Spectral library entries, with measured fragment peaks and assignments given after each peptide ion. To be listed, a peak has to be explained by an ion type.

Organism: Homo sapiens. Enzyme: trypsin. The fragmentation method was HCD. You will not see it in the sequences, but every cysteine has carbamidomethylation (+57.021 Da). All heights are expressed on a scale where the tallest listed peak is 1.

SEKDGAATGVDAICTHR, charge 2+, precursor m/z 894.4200
175.119 ... 0.59 = y(1) / 312.178 ... 0.11 = y(2) / 372.188 ... 0.12 = internal KDGA / 413.228 ... 0.11 = y(3) / 442.194 ... 0.09 = b(4)-H2O / 460.203 ... 0.38 = b(4) /
517.231 ... 0.08 = b(5) / 573.257 ... 0.24 = y(4) / 588.263 ... 0.14 = b(6) / 659.303 ... 0.31 = b(7) / 686.344 ... 0.09 = y(5) / 757.378 ... 0.63 = y(6) /
760.346 ... 0.12 = b(8) / 786.383 ... 0.13 = y(15)^2 / 872.409 ... 0.46 = y(7) / 885.412 ... 0.13 = p-H2O^2 / 971.484 ... 0.09 = y(8) / 1028.497 ... 0.91 = y(9) /
1031.464 ... 0.08 = b(11) / 1129.546 ... 1.00 = y(10) / 1200.576 ... 0.96 = y(11) / 1271.617 ... 0.24 = y(12) / 1328.638 ... 0.49 = y(13) / 1443.663 ... 0.56 = y(14)
Confidence in the match: confident

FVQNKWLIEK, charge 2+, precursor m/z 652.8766
120.082 ... 0.76 = imm(F) / 129.103 ... 0.36 = y(1)-H2O / 130.087 ... 0.21 = y(1)-NH3 / 147.114 ... 0.33 = y(1) / 219.151 ... 1.00 = a(2) / 247.145 ... 0.30 = b(2) /
258.146 ... 0.48 = y(2)-H2O / 276.157 ... 0.39 = y(2) / 375.204 ... 0.15 = b(3) / 389.241 ... 0.26 = y(3) / 502.327 ... 0.16 = y(4) / 520.801 ... 0.38 = y(8)-H2O^2 /
521.297 ... 0.67 = y(8)-NH3^2 / 529.806 ... 0.19 = y(8)^2 / 530.309 ... 0.20 = y(8)^2 isotope / 579.342 ... 0.26 = y(9)^2 / 644.361 ... 0.14 = p-NH3^2 / 688.406 ... 0.27 = y(5) /
803.427 ... 0.10 = b(6) / 816.509 ... 0.13 = y(6) / 916.505 ... 0.14 = b(7) / 930.545 ... 0.28 = y(7) / 1029.594 ... 0.12 = b(8) / 1041.580 ... 0.19 = y(8)-NH3 /
1058.605 ... 0.35 = y(8)
Confidence in the match: confident

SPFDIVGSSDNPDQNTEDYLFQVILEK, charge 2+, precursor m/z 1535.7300
229.118 ... 0.55 = internal DI / 276.160 ... 0.26 = y(2) / 360.156 ... 0.56 = internal PFD / 389.240 ... 0.61 = y(3) / 447.186 ... 1.00 = b(4) / 502.324 ... 0.73 = y(4) /
532.277 ... 0.52 = a(5) / 542.259 ... 0.23 = b(5)-H2O / 560.272 ... 0.97 = b(5) / 601.390 ... 0.44 = y(5) / 659.341 ... 0.66 = b(6) / 729.453 ... 0.38 = y(6) /
876.517 ... 0.64 = y(7) / 989.600 ... 0.29 = y(8) / 1119.496 ... 0.38 = b(11) / 1152.679 ... 0.35 = y(9) / 1267.705 ... 0.24 = y(10) / 1434.698 ... 0.47 = y(25)-H2O^2 /
1497.777 ... 0.31 = y(12) / 1611.827 ... 0.37 = y(13) / 1951.972 ... 0.92 = y(16) / 2066.001 ... 0.25 = y(17) / 2268.063 ... 0.25 = y(19) / 2412.088 ... 0.53 = y(21)
Confidence in the match: confident